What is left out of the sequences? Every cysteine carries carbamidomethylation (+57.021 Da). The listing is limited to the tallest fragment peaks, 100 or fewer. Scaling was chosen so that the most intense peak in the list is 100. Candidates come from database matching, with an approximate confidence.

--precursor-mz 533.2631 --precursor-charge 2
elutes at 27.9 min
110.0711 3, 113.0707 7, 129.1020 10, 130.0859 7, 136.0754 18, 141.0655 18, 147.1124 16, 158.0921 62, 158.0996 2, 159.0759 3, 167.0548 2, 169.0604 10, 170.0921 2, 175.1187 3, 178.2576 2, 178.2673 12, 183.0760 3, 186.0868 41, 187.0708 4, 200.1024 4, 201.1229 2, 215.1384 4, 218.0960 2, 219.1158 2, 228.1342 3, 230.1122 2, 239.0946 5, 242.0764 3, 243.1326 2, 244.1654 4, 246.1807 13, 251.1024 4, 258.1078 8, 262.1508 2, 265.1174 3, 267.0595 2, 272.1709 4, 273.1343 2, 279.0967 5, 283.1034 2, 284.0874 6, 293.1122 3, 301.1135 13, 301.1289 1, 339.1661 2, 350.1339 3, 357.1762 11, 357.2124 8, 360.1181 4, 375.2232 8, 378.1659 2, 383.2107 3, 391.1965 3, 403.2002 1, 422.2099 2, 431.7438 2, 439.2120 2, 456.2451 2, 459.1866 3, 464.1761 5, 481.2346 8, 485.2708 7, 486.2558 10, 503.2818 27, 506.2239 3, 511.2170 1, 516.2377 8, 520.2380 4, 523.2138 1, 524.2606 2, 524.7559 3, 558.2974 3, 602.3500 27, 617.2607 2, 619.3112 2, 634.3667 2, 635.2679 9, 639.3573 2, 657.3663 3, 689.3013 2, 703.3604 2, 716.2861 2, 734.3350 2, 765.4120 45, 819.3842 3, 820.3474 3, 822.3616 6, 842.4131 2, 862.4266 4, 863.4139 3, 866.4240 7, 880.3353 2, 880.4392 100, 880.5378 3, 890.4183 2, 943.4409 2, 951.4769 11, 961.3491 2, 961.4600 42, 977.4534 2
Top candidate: NADYVQEVK
Match confidence: secure, 99%
Modifications: none
Cleavages seen: 8 of 8
From protein: Vesicle amine transport 1 like (VAT1L, A0A096NH62)
Protein positions: 232-240
Precursor neutral mass: 1064.512 Da
Annotation: 880.4392 -> y7, 158.0921 -> a2, 765.4120 -> y6, 186.0868 -> b2, 602.3500 -> y5, 503.2818 -> y4, 136.0754 -> Imm-Y, 147.1124 -> y1, 246.1807 -> y2, 301.1135 -> b3, 357.1762 -> int VQE, 951.4769 -> y8, 486.2558 -> y4-NH3, 169.0604 -> b2-NH3, 129.1020 -> y1-H2O, 357.2124 -> y3-H2O, 375.2232 -> y3, 258.1078 -> int QE, 130.0859 -> y1-NH3, 485.2708 -> y4-H2O, 284.0874 -> b3-NH3, 464.1761 -> b4, 279.0967 -> int DY, 251.1024 -> int DY-CO, 862.4266 -> y7-H2O, 187.0708 -> int AD, 520.2380 -> int YVQE, 159.0759 -> int AD-CO, 820.3474 -> b7, 391.1965 -> int YVQ, 383.2107 -> y6²⁺, 863.4139 -> y7-NH3, 350.1339 -> int ADY, 228.1342 -> int VQ, 506.2239 -> int DYVQ, 378.1659 -> int DYV, 283.1034 -> b3-H2O, 456.2451 -> int VQEV, 524.2606 -> prec-H2O²⁺, 339.1661 -> int VQE-H2O, 230.1122 -> int QE-CO

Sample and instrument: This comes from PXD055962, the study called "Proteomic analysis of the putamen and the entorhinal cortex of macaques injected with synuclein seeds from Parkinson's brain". Recorded for this sample: organism: Papio (baboon). Digestion: trypsin. The measurements used Orbitrap Fusion Lumos as the mass spectrometer and HCD for fragmentation.